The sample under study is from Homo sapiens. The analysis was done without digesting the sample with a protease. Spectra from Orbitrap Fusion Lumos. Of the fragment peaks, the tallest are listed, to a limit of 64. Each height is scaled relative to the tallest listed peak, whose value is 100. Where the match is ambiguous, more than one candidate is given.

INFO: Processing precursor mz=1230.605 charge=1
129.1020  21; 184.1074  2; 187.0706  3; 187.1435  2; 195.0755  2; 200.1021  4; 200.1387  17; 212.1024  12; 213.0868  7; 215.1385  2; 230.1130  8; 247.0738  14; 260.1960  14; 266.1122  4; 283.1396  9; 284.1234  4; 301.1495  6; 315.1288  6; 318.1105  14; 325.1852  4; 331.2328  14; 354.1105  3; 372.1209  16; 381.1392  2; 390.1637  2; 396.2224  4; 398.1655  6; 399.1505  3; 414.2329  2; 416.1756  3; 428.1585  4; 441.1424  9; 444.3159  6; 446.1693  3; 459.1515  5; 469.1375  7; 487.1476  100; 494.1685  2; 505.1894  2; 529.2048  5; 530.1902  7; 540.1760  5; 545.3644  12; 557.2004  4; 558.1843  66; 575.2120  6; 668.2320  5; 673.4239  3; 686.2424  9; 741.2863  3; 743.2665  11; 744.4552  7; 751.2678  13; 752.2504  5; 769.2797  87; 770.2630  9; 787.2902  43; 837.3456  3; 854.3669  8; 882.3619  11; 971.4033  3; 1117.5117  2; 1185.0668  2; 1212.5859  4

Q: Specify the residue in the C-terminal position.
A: The residue is leucine or isoleucine (L/I).

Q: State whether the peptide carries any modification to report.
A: Yes, the peptide is modified: cyclisation to pyroglutamate on the N-terminus.

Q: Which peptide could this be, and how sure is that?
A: [Gln->pyro-Glu]-QEMDAQTIAKL
Probability: 0.99
Close rivals: none found

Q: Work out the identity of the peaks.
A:
b4 487.1476
b7-H2O 769.2797
b5 558.1843
b7 787.2902
AK internal 200.1387
b3 372.1209
MDA internal 318.1105
y2 260.1960
MD internal 247.0738
y3 331.2328
y5 545.3644
QT-H2O internal 212.1024
b8-H2O 882.3619
AQT-H2O internal 283.1396
b7-NH3 770.2630
b6 686.2424
QT internal 230.1130
a5 530.1902
y7 744.4552
a2 213.0868
AQT internal 301.1495
y4 444.3159
DAQ internal 315.1288
b6-H2O 668.2320
a4 459.1515
b5-H2O 540.1760
AQ internal 200.1021
p-H2O 1212.5859
DA internal 187.0706
DAQT internal 416.1756
MDAQ internal 446.1693
y6 673.4239
b9 971.4033
TI internal 215.1385
TI-CO internal 187.1435
AQTI internal 414.2329

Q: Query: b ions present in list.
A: b3, b4, b5, b6, b7 and b9.

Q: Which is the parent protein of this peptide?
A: Kinesin-like protein KIF15 (KIF15, Q9NS87), residues 537 to 547.

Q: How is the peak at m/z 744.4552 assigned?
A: At m/z 744.4552: y7, corresponding to the last 7 residues (AQTIAKL), charge 1+.

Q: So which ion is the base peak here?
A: m/z: 487.1476 | Ion: b4 | Description: the first 4 residues (QEMD), charge 1+